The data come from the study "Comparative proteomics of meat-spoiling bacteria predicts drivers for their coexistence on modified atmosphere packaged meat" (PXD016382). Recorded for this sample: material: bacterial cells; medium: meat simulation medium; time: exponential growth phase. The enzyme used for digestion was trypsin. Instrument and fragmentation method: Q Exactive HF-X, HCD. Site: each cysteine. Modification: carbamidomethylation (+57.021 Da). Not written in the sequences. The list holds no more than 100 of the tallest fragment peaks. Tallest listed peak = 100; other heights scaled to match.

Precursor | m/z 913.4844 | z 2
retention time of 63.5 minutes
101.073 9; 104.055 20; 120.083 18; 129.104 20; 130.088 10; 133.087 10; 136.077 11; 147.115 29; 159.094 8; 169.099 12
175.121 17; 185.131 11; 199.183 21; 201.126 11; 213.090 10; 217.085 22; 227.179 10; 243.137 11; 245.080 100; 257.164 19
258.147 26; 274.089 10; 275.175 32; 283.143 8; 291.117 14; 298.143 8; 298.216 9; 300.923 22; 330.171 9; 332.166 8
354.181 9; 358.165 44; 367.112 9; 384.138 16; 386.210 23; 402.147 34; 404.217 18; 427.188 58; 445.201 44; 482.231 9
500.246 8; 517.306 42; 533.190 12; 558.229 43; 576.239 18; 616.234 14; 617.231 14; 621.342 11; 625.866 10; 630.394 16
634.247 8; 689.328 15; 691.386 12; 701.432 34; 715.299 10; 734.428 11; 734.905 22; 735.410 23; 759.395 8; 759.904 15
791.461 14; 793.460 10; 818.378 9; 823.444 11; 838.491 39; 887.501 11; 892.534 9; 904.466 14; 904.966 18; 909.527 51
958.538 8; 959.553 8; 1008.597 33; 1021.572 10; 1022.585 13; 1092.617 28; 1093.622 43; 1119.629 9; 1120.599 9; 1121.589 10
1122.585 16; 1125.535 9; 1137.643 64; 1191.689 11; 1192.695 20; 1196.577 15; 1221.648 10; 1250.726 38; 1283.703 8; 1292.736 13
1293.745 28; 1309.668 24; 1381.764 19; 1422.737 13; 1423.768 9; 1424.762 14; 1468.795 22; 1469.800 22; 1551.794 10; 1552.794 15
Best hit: DELSMIEVAHAILEQK (prob. 0.99)
Modified residues: none; Precursor mass error: +13.7 ppm; Share of listed intensity explained: 66%; Protein match: Probable DNA-directed RNA polymerase subunit delta (rpoE, A0AAW8RCF8); Protein's organism: Carnobacterium divergens; Neutral mass: 1824.954 Da
What each peak is: {"147.115": "y1", "275.175": "y2", "404.217": "y3", "517.306": "y4", "630.394": "y5", "701.432": "y6", "838.491": "y7", "909.527": "y8", "1008.597": "y9", "1137.643": "y10", "1250.726": "y11", "625.866": "y11++", "1381.764": "y12", "691.386": "y12++", "1468.795": "y13", "734.905": "y13++", "245.080": "b2", "358.165": "b3", "445.201": "b4", "576.239": "b5", "689.328": "b6", "818.378": "b7", "1125.535": "b10", "1196.577": "b11", "1309.668": "b12", "1422.737": "b13", "1551.794": "b14", "129.104": "y1-H2O", "130.088": "y1-NH3", "257.164": "y2-H2O", "258.147": "y2-NH3", "386.210": "y3-H2O", "1119.629": "y10-H2O", "1120.599": "y10-NH3", "427.188": "b4-H2O", "558.229": "b5-H2O", "217.085": "a2", "330.171": "a3", "904.466": "precursor-H2O++", "904.966": "precursor-NH3++", "185.131": "int AI", "199.183": "int IL-CO", "201.126": "int LS", "227.179": "int IL", "243.137": "int EL", "298.216": "int AIL", "332.166": "int LSM", "101.073": "imm Q", "104.055": "imm M", "735.410": "y13++ isotope", "1469.800": "y13 isotope", "1552.794": "b14 isotope"}